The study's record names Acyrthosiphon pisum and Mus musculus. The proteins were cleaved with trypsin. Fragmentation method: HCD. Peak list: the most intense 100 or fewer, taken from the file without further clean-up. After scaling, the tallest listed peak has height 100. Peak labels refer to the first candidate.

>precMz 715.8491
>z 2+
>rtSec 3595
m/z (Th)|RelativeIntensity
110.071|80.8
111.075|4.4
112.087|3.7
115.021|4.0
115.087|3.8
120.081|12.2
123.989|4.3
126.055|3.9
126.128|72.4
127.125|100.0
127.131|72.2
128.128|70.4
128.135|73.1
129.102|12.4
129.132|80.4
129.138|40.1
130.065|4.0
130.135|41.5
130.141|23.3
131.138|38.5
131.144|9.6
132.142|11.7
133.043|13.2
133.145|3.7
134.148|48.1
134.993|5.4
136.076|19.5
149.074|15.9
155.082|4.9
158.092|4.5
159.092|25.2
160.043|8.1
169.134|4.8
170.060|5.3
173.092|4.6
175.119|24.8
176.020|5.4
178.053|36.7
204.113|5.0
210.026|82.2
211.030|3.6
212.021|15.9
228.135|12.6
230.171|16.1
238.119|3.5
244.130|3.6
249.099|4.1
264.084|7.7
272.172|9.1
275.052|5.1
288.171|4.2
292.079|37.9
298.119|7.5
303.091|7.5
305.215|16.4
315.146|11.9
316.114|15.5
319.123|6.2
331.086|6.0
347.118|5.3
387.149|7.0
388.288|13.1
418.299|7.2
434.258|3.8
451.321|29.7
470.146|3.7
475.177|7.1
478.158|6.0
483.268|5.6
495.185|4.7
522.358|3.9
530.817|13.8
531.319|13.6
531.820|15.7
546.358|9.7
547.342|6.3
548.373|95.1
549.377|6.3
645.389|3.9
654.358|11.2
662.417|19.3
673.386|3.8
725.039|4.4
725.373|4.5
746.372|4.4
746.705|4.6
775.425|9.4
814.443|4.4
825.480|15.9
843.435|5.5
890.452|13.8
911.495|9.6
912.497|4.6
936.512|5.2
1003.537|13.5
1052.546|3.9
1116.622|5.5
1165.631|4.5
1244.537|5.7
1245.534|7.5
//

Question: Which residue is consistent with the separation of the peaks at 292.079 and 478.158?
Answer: Observed difference: 186.079. Matching residue: tryptophan (W). Residue mass: 186.079.

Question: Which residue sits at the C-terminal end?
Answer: K, that is, lysine.

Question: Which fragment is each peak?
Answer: 451.321 (y1 +K[TMTpro]), 548.373 (y2 +P), 662.417 (y3 +N), 825.480 (y4 +Y), 292.079 (b2 +MC[Carbamidomethyl]), 478.158 (b3 +W), 645.389 (y3-NH3), 936.512 (y5-NH3), 264.084 (a2), 475.177 (int(C[Carbamidomethyl]WQ)), 133.043 (imm C(cam)), 136.076 (imm Y), 159.092 (imm W), 305.215 (tag ion), 126.128 (reporter ion), 127.125 (reporter ion), 127.131 (reporter ion), 128.128 (reporter ion), 128.135 (reporter ion), 129.132 (reporter ion), 129.138 (reporter ion), 130.135 (reporter ion), 130.141 (reporter ion), 131.138 (reporter ion), 131.144 (reporter ion), 132.142 (reporter ion), 133.145 (reporter ion), 134.148 (reporter ion), 549.377 (y2 isotope)

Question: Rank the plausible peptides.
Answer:
1. MC[Carbamidomethyl]WQYNPK[TMTpro] [0.99]